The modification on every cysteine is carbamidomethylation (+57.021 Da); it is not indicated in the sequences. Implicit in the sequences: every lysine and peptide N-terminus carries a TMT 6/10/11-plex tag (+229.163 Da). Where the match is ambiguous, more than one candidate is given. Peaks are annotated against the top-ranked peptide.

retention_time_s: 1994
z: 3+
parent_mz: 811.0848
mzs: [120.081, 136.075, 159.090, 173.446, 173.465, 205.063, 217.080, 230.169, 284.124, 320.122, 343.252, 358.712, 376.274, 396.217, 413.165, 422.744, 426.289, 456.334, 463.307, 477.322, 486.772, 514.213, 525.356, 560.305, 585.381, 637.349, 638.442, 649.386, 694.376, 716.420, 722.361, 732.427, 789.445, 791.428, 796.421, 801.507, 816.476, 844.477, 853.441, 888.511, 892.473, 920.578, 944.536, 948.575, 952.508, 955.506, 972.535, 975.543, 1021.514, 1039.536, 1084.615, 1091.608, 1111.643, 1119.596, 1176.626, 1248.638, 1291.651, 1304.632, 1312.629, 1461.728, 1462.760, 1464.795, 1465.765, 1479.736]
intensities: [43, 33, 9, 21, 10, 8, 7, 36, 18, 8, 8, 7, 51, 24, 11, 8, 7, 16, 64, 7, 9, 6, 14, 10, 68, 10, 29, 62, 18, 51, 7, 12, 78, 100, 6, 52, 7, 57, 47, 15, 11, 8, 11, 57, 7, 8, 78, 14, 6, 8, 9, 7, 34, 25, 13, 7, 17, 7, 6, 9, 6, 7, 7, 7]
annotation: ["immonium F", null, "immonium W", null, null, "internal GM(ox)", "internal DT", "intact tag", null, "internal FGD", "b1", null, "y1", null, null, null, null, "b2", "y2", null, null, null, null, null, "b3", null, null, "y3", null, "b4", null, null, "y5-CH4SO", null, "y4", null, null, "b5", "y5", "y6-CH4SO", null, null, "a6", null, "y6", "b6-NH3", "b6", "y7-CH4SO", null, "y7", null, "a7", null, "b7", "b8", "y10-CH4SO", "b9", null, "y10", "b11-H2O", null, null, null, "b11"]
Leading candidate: LLEMQQFGDTSVGM(ox)WSK
How sure: secure, 99%
Modified residues: oxidation on M14; Elemental formula: C102[13C]8H173N23[15N]2O32S2; Error: -0.1 ppm; Stretches of unproven order: none

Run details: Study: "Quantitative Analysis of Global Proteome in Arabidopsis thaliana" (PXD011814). The sample was sourced from Arabidopsis thaliana. Experimental condition: material: seedling. Cleavage enzyme: trypsin. Mass spectrometer Q Exactive, fragmentation HCD.